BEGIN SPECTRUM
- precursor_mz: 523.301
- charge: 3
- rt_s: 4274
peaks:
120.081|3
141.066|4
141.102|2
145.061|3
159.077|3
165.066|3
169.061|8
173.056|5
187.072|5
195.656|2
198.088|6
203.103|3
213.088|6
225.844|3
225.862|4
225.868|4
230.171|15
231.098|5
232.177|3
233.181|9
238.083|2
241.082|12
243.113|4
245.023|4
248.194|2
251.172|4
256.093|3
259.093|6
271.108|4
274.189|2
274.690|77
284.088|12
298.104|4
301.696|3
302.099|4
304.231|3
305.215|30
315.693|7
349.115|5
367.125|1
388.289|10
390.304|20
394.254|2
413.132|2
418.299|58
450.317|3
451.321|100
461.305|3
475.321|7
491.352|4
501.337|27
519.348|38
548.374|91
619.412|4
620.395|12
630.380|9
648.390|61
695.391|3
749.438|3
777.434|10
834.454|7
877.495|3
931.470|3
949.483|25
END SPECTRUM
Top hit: [TMTpro]-LTEEGDAPK[TMTpro] (near certain, 99%)
Molecular formula: C56[13C]14H116N12[15N]4O23 | Bonds covered: 8 of 8 | From protein: A-kinase anchor protein 12 (Akap12, Q5QD51) | Order taken from the database: none
Assignments:
mz,ion
145.061,internal GD-CO
159.077,internal EG-CO
169.061,internal EG-H2O
173.056,internal GD
187.072,internal EG
203.103,internal TE-CO
213.088,internal TE-H2O
231.098,internal TE
241.082,internal EE-H2O
259.093,internal EE
274.690,y2 2+
284.088,internal EGD-H2O
301.696,y3-NH3 2+
302.099,internal EGD
305.215,whole tag
390.304,a1
418.299,b1
451.321,y1
491.352,a2
501.337,b2-H2O
519.348,b2
548.374,y2
619.412,y3
620.395,a3
630.380,b3-H2O
648.390,b3
749.438,a4
777.434,b4
834.454,b5
931.470,b6-H2O
949.483,b6

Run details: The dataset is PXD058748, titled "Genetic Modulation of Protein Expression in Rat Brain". Taxonomy: Rattus norvegicus. Sample details: material: whole brain. Protein cleavage by trypsin. Peptides were fragmented with HCD and the spectra were recorded on Orbitrap Fusion.